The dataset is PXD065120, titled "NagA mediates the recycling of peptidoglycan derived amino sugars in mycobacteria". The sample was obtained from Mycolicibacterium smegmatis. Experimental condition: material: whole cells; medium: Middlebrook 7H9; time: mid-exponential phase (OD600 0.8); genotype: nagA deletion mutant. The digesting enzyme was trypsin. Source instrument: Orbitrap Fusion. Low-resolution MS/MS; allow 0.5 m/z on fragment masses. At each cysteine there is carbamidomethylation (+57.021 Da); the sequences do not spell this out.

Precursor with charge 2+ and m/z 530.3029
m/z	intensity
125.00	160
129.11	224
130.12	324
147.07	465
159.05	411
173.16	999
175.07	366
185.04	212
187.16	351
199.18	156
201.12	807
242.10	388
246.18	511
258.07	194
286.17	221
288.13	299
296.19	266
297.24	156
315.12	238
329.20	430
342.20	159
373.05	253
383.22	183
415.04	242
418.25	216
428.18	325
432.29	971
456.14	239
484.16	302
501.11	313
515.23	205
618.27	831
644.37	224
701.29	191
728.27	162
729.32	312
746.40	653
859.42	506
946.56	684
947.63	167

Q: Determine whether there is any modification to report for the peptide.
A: The answer is no.

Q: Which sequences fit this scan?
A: LSLQWWVK, 99%

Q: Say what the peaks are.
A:
| m/z | ion |
|---|---|
| 147.07 | y1 |
| 246.18 | y2 |
| 432.29 | y3 |
| 618.27 | y4 |
| 746.40 | y5 |
| 859.42 | y6 |
| 946.56 | y7 |
| 201.12 | b2 |
| 129.11 | y1-18 |
| 130.12 | y1-17 |
| 296.19 | b3-18 |
| 173.16 | a2 |
| 286.17 | a3 |
| 159.05 | immonium W |
| 947.63 | y7 M+1 |